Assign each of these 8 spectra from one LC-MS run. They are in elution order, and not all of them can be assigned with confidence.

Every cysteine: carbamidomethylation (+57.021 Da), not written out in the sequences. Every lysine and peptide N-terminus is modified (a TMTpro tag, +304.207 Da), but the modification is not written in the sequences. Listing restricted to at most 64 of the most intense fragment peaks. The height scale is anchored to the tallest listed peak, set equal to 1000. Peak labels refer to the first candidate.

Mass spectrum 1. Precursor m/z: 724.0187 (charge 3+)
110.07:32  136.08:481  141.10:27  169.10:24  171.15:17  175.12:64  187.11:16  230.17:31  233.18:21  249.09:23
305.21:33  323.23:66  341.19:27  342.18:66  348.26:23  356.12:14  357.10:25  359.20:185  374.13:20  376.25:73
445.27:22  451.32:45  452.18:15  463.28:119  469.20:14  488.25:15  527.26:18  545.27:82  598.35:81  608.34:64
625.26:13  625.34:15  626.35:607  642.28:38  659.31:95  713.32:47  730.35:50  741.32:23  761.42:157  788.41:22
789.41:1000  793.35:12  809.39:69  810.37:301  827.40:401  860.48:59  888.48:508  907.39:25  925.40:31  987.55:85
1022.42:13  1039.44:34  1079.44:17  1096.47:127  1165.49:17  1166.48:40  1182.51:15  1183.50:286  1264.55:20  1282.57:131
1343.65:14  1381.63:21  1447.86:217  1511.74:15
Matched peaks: 175.12: y1 +R, 359.20: y3 +PS, 488.25: y4 +E, 545.27: y5 +G, 659.31: y6 +N, 730.35: y7 +A, 827.40: y8 +P, 1039.44: y10 +N[Ammonia-loss]D, 1096.47: y11 +G, 1183.50: y12 +S, 1282.57: y13 +V, 1381.63: y14 +V, 376.25: b1 +A, 463.28: b2 +S, 626.35: b3 +Y, 789.41: b4 +Y, 888.48: b5 +V, 987.55: b6 +V, 1343.65: b10, 1511.74: b12 +PA, 341.19: y3-H2O, 342.18: y3-NH3, 527.26: y5-H2O, 642.28: y6-NH3, 713.32: y7-NH3, 809.39: y8-H2O, 810.37: y8-NH3, 925.40: y9-NH3, 1022.42: y10-NH3, 1079.44: y11-NH3, 1165.49: y12-H2O, 1166.48: y12-NH3, 1264.55: y13-H2O, 445.27: b2-H2O, 608.34: b3-H2O, 348.26: a1, 598.35: a3, 761.42: a4, 860.48: a5, 141.10: PA-CO internal, 169.10: PA internal, 187.11: VS internal, 357.10: SGN[Ammonia-loss]D internal, 469.20: PANGE internal, 136.08: imm Y, 305.21: cleaved tag
Call: ASYYVVSGN[Ammonia-loss]DPANGEPSR
Estimated confidence: 55%

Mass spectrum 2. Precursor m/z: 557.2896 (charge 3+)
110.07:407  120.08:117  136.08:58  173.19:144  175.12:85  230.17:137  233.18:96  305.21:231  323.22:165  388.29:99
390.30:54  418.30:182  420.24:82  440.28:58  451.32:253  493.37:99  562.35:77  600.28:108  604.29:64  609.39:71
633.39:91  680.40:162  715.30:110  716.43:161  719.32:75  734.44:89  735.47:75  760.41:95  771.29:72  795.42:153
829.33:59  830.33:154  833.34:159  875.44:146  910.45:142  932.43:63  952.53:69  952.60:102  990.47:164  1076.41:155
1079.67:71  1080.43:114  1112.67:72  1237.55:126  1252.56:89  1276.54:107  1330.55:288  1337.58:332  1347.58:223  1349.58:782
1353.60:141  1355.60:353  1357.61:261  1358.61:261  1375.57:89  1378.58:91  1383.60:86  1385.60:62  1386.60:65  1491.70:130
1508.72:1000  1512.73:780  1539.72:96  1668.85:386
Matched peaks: 451.32: y1 +K, 609.39: y3 +TG, 760.41: y4 +E[Cation:Na], 875.44: y5 +D, 990.47: y6 +D, 1252.56: y8 +FD, 418.30: b1 +L, 680.40: b3 +FD, 795.42: b4 +D, 910.45: b5 +D, 390.30: a1, 120.08: imm F, 305.21: cleaved tag
Call: LFDDDETGK + a sodium ion in place of a proton (+21.982 Da) (site open)
Estimated confidence: 40%

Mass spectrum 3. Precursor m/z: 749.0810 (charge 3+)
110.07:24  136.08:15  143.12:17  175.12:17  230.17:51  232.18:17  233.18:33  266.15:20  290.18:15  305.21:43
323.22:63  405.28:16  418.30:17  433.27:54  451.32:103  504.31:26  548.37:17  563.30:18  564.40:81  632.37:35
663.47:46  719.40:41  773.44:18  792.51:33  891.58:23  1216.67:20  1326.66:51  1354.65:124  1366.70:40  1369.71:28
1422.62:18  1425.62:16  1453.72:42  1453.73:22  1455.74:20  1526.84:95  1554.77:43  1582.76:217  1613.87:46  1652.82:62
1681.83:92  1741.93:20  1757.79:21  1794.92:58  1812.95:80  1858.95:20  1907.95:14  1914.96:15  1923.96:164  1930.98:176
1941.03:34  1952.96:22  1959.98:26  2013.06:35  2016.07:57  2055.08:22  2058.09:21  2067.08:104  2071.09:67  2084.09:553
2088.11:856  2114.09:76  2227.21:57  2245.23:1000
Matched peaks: 451.32: y1 +K, 564.40: y2 +L, 663.47: y3 +V, 792.51: y4 +E, 891.58: y5 +V, 1216.67: y8 +SSE[Cation:Na], 1526.84: y12, 1613.87: y13 +S, 1741.93: y14 +Q, 1812.95: y15 +A, 433.27: b1 +Q, 504.31: b2 +A, 632.37: b3 +Q, 719.40: b4 +S, 1354.65: b11, 1453.72: b12 +V, 1582.76: b13 +E, 1681.83: b14 +V, 1794.92: b15 +L, 405.28: a1, 1326.66: a11, 1554.77: a13, 2245.23: precursor, 305.21: cleaved tag
Call: QAQSPGGVSSEVEVLK, carrying a sodium ion in place of a proton (+21.982 Da) at an undetermined site
Estimated confidence: 90%

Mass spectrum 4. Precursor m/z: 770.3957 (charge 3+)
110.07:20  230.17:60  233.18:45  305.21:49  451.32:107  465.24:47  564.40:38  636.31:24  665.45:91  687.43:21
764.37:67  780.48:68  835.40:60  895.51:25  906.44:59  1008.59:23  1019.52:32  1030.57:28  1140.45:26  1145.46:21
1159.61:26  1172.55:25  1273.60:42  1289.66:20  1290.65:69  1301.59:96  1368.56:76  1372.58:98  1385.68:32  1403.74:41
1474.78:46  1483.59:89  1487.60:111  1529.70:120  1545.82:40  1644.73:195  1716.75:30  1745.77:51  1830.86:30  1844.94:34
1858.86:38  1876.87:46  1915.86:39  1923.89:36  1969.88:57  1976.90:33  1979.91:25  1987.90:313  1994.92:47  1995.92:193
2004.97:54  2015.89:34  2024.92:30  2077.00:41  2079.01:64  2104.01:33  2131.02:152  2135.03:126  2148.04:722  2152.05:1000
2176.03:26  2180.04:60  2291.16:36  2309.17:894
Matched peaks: 451.32: y1 +K, 564.40: y2 +L, 665.45: y3 +T, 780.48: y4 +D, 895.51: y5 +D, 1008.59: y6 +L, 1159.61: y7 +E[Cation:Na], 1290.65: y8 +M, 1403.74: y9 +I, 1474.78: y10 +A, 1545.82: y11 +A, 1844.94: y14 +GNQ, 465.24: b1 +C, 636.31: b3 +GN, 764.37: b4 +Q, 835.40: b5 +A, 906.44: b6 +A, 1019.52: b7 +I, 1301.59: b9 +ME[Cation:Na], 1529.70: b11 +LD, 1644.73: b12 +D, 1745.77: b13 +T, 1858.86: b14 +L, 1273.60: a9, 1830.86: a14, 2309.17: precursor, 305.21: cleaved tag
Call: CGNQAAIMELDDTLK, carrying a sodium ion in place of a proton (+21.982 Da) at an undetermined site
Estimated confidence: 90%

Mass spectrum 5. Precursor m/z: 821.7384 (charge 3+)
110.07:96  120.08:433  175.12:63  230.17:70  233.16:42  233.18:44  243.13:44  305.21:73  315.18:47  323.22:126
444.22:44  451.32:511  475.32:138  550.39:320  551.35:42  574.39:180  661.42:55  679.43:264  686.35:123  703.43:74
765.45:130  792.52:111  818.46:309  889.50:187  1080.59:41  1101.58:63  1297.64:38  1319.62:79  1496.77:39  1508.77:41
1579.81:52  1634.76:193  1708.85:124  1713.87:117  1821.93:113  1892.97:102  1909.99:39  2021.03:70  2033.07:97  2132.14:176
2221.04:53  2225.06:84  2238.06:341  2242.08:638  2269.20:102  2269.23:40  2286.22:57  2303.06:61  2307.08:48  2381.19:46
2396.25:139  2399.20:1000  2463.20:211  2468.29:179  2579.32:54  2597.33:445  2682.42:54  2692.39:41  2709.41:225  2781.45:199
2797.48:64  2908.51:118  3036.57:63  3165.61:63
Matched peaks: nothing assigned
Call: no confident match

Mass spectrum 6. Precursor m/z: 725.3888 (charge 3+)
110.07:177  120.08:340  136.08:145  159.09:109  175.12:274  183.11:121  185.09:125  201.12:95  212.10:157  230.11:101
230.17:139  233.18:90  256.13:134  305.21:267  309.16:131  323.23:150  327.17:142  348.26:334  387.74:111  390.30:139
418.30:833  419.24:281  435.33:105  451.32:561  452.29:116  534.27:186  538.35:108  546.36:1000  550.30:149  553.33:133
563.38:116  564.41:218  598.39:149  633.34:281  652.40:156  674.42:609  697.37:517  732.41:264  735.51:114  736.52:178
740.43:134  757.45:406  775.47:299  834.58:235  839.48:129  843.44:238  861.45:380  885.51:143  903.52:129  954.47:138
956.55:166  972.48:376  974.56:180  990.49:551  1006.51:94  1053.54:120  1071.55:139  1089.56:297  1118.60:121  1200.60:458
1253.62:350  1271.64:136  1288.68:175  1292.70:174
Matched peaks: 175.12: y1 +R, 419.24: y3 +IM, 534.27: y4 +D, 633.34: y5 +V, 732.41: y6 +V, 861.45: y7 +E, 990.49: y8 +E, 1089.56: y9 +V, 1200.60: y10 +Q[Ammonia-loss], 1271.64: y11 +A, 418.30: b1 +L, 546.36: b2 +Q, 674.42: b3 +Q, 775.47: b4 +T, 903.52: b5 +Q, 974.56: b6 +A, 843.44: y7-H2O, 972.48: y8-H2O, 1071.55: y9-H2O, 1253.62: y11-H2O, 757.45: b4-H2O, 885.51: b5-H2O, 956.55: b6-H2O, 390.30: a1, 212.10: QT-H2O internal, 230.11: QT internal, 305.21: cleaved tag
Call: LQQTQAQ[Ammonia-loss]VEEVVDIMR
Estimated confidence: 75%

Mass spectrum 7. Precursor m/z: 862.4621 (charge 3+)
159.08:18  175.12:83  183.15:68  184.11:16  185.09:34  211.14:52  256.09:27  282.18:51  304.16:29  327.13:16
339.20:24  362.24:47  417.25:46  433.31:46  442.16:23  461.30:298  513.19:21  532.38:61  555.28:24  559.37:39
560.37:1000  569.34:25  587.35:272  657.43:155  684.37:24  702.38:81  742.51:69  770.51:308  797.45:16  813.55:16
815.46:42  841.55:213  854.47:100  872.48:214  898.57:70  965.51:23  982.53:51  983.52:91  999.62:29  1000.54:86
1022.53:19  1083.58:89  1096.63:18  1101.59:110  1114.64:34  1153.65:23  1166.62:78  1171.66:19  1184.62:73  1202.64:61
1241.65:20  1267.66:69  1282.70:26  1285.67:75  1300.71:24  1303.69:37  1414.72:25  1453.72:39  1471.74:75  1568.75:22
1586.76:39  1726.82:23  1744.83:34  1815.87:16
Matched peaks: 175.12: y1 +R, 304.16: y2 +E, 417.25: y3 +L, 587.35: y5 +GL, 702.38: y6 +D, 815.46: y7 +L, 872.48: y8 +G, 1000.54: y9 +Q, 1101.59: y10 +T, 1202.64: y11 +T, 1285.67: y12 +T[Dehydrated], 1414.72: y13 +E, 1471.74: y14 +G, 1586.76: y15 +D, 1744.83: y17 +GT, 1815.87: y18 +A, 362.24: b1 +G, 461.30: b2 +V, 560.37: b3 +V, 657.43: b4 +P, 770.51: b5 +L, 841.55: b6 +A, 898.57: b7 +G, 999.62: b8 +T, 1114.64: b9 +D, 1171.66: b10 +G, 1300.71: b11 +E, 569.34: y5-H2O, 684.37: y6-H2O, 797.45: y7-H2O, 854.47: y8-H2O, 982.53: y9-H2O, 983.52: y9-NH3, 1083.58: y10-H2O, 1184.62: y11-H2O, 1267.66: y12-H2O, 1453.72: y14-H2O, 1568.75: y15-H2O, 1726.82: y17-H2O, 1096.63: b9-H2O, 1153.65: b10-H2O, 1282.70: b11-H2O, 433.31: a2, 532.38: a3, 742.51: a5, 813.55: a6, 159.08: GT internal, 183.15: PL-CO internal, 185.09: T[Dehydrated]T internal, 211.14: PL internal, 282.18: PLA internal, 339.20: PLAG internal, 555.28: PLAGTD internal
Call: GVVPLAGTDGET[Dehydrated]TTQGLDGLLER
Estimated confidence: 35%
Other contenders: GVVPLAGTDGETT[Dehydrated]TQGLDGLLER (35%); GVVPLAGTDGETTT[Dehydrated]QGLDGLLER (15%)

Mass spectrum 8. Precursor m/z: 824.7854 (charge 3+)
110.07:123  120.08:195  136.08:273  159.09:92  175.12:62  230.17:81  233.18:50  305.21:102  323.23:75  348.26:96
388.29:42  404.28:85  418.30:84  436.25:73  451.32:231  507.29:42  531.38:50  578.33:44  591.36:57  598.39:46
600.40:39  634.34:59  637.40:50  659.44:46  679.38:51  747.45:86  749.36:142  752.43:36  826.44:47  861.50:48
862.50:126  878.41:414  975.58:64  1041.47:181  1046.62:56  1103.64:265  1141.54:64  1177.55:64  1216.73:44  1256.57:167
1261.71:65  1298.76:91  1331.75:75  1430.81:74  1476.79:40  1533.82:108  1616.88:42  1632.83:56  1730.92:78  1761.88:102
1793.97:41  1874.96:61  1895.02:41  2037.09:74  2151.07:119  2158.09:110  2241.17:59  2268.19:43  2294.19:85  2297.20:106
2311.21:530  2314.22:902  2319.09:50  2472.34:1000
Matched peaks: 451.32: y1 +K, 598.39: y2 +F, 862.50: y4 +E[Cation:Na]L, 1103.64: y6 +IQ, 1476.79: y10, 1533.82: y11 +G, 1793.97: y13 +FI, 1895.02: y14 +T, 2037.09: y16 +AA, 436.25: b1 +M, 507.29: b2 +A, 578.33: b3 +A, 679.38: b4 +T, 826.44: b5 +F, 1761.88: b14, 1874.96: b15 +L, 2472.34: precursor, 120.08: imm F, 305.21: cleaved tag
Call: MAATFIGNSTAIQELFK, carrying a sodium ion in place of a proton (+21.982 Da) at an undetermined site
Estimated confidence: 90%

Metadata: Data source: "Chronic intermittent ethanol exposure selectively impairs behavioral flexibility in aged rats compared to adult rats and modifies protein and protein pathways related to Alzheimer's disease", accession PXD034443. The origin of the sample is Rattus norvegicus. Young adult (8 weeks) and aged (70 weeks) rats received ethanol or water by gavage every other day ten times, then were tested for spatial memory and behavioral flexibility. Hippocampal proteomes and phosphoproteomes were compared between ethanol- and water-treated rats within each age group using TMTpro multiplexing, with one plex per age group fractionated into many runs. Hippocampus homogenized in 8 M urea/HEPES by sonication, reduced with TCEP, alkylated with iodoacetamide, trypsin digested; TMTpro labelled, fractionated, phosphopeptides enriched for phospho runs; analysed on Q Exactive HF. Sample conditions: material: hippocampus; time: aged (70 weeks old at start); tmt mix: ethanol gavage and water gavage rats; fraction: 20. Proteolysis was carried out with trypsin. Mass spectrometer: Q Exactive HF.